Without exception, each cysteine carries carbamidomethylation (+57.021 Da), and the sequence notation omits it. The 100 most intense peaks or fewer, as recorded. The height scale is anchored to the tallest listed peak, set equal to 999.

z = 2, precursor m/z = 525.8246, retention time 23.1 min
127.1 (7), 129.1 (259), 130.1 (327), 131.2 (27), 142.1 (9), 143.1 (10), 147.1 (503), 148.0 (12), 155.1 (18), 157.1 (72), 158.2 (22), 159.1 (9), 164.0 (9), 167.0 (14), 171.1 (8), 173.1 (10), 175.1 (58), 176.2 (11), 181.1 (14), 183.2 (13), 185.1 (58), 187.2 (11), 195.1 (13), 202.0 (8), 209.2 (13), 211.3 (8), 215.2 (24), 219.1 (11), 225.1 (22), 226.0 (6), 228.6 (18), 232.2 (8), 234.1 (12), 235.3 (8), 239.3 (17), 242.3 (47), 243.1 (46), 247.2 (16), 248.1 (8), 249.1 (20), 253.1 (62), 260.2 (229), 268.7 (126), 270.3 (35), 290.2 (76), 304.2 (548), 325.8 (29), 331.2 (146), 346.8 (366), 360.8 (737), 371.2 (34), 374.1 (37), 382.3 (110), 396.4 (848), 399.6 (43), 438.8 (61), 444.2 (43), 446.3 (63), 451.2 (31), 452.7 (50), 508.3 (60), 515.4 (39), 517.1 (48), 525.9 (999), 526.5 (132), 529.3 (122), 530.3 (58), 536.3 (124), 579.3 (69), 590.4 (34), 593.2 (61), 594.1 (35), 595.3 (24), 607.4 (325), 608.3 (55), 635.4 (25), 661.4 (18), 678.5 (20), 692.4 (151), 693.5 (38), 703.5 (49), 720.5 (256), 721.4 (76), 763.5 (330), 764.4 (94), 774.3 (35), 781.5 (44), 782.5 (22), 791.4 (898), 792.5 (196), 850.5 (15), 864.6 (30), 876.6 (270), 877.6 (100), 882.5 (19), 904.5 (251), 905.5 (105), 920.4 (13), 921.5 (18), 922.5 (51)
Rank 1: IREHALAIK
Probability: 99%
Elemental formula: C47H83N15O12 | Calculated monoisotopic mass: 1049.6346 Da | Explained intensity: 63% | Bond coverage: 6 of 8 | From protein: UPF0336 protein MSMEG_1340 (MSMEG_1340, A0QS40) | Protein's organism: Mycolicibacterium smegmatis | Order taken from the database: I1-R2, E3-H4
Fragment ions: 147.1 (y1), 260.2 (y2), 331.2 (y3), 515.4 (y5), 781.5 (y7), 270.3 (b2), 536.3 (b4), 268.7 (b4^2), 607.4 (b5), 304.2 (b5^2), 720.5 (b6), 360.8 (b6^2), 791.4 (b7), 396.4 (b7^2), 904.5 (b8), 129.1 (y1-H2O), 130.1 (y1-NH3), 635.4 (y6-NH3), 253.1 (b2-NH3), 590.4 (b5-NH3), 703.5 (b6-NH3), 371.2 (a3), 508.3 (a4), 579.3 (a5), 692.4 (a6), 382.3 (b3-NH3 or y7-H2O^2), 608.3 (b5 iso1), 721.4 (b6 iso1), 782.5 (y7 iso1), 792.5 (b7 iso1), 905.5 (b8 iso1)

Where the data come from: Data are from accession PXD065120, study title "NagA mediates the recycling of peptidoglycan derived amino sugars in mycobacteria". Species sampled: Mycolicibacterium smegmatis. For digestion, trypsin was used. For these measurements the instrument was Orbitrap Fusion. The fragment scans are low resolution (about ±0.5 m/z).